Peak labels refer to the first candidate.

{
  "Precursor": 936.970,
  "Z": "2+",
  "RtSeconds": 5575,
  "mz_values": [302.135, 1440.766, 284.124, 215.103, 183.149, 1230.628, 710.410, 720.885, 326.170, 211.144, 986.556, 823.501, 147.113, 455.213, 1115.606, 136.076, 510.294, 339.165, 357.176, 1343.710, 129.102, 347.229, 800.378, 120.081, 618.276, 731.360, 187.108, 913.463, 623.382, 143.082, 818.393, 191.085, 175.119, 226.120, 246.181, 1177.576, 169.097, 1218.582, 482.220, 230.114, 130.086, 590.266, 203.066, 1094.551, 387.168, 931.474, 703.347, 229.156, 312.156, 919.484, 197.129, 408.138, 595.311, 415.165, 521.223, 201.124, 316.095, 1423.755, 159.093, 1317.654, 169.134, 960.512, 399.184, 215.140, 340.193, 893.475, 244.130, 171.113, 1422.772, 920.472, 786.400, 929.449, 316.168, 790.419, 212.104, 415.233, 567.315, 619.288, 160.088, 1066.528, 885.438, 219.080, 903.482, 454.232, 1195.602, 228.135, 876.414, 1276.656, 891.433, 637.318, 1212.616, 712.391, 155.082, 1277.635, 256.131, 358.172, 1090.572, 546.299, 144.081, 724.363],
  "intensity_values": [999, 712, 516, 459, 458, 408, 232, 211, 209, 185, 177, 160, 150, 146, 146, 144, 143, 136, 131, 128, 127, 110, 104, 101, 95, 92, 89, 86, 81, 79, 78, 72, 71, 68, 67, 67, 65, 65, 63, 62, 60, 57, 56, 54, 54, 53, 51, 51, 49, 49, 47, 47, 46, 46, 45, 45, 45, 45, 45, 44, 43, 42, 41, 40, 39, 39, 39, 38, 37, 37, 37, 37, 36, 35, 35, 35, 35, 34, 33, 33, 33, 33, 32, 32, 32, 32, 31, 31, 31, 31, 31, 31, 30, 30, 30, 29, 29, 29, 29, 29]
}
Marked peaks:
m/z 147.113: y1 +K
m/z 246.181: y2 +V
m/z 347.229: y3 +T
m/z 510.294: y4 +Y
m/z 623.382: y5 +L
m/z 710.410: y6 +S
m/z 823.501: y7 +L
m/z 986.556: y8 +Y
m/z 1115.606: y9 +E
m/z 1230.628: y10 +D
m/z 1343.710: y11 +I
m/z 1440.766: y12 +P
m/z 720.885: y12(2+)
m/z 786.400: y13(2+) +M
m/z 215.103: b2 +VD
m/z 302.135: b3 +S
m/z 129.102: y1-H2O
m/z 130.086: y1-NH3
m/z 229.156: y2-NH3
m/z 1212.616: y10-H2O
m/z 284.124: b3-H2O
m/z 415.165: b4-H2O
m/z 187.108: a2
m/z 183.149: int(PI-CO)
m/z 191.085: int(SM-CO)
m/z 201.124: int(LS)
m/z 203.066: int(DS)
m/z 211.144: int(PI)
m/z 219.080: int(SM)
m/z 326.170: int(PID)
m/z 408.138: int(DEY)
m/z 455.213: int(PIDE)
m/z 521.223: int(IDEY)
m/z 618.276: int(PIDEY)
m/z 731.360: int(PIDEYL)
m/z 136.076: Imm-Y
Leading candidate: VDSMPIDEYLSLYTVK (confidence 99%)
PTMs: none | Formula: C85H133N17O28S | Calculated monoisotopic mass: 1871.9227 Da | Cleavages seen: 14 of 15 | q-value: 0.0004 | Neutral mass: 1871.925 Da

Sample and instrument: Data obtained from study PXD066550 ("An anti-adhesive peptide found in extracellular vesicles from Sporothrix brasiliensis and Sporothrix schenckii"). Sample: Sporothrix sp. Proteins were digested with trypsin. Instrument and fragmentation method: Orbitrap Exploris 480, HCD.